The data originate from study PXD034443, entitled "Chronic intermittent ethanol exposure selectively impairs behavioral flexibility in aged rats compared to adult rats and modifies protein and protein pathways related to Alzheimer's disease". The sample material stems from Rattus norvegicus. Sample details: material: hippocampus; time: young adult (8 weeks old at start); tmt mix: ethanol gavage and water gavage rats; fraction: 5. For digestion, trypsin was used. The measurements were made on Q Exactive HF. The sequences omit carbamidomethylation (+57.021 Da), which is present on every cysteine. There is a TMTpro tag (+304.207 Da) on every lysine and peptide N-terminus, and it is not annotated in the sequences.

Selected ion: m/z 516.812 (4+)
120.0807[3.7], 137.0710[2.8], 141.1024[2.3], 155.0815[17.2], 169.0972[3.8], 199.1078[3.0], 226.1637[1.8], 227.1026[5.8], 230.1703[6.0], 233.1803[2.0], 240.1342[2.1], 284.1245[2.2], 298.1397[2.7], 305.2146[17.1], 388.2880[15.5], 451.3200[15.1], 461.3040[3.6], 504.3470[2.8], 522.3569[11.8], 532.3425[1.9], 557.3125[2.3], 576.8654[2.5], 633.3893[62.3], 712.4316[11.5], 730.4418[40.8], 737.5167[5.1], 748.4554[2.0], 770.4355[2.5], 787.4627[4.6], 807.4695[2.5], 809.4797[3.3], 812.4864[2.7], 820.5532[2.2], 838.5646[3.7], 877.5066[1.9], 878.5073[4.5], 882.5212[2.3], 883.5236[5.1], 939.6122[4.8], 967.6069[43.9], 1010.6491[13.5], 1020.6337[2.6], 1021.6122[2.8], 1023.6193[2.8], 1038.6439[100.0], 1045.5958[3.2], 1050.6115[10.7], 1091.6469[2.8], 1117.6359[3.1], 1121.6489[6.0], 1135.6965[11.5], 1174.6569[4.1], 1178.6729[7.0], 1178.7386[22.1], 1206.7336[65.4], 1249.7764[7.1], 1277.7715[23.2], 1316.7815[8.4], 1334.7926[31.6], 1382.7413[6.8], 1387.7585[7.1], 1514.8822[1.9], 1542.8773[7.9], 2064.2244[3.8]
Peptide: KTEAPAAGPE[-18.0106]AK, highly likely, 90%
Modifications: dehydration on E10; Formula: C74[13C]21H157N17[15N]6O26; Calculated mass: 2063.2197 Da; Share of listed intensity explained: 81%; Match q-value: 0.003; Source protein: Brain acid soluble protein 1 (Basp1, Q05175); Observed mass: 2063.219 Da; Stretches of unproven order: none
Annotation: 141.1024 = internal AP-CO, 155.0815 = internal GP, 169.0972 = internal AP, 226.1637 = y1^2, 240.1342 = internal APA, 298.1397 = internal EAP, 305.2146 = intact tag, 451.3200 = y1, 504.3470 = y2-H2O, 522.3569 = y2, 633.3893 = y3, 712.4316 = y4-H2O, 730.4418 = y4, 737.5167 = b1, 770.4355 = y5-NH3, 787.4627 = y5, 820.5532 = b2-H2O, 838.5646 = b2, 939.6122 = a3, 967.6069 = b3, 1010.6491 = a4, 1020.6337 = b4-H2O, 1021.6122 = b4-NH3, 1038.6439 = b4, 1135.6965 = b5, 1178.7386 = a6, 1206.7336 = b6, 1249.7764 = a7, 1277.7715 = b7, 1316.7815 = b8-H2O, 1334.7926 = b8, 1514.8822 = a10, 1542.8773 = b10, 2064.2244 = parent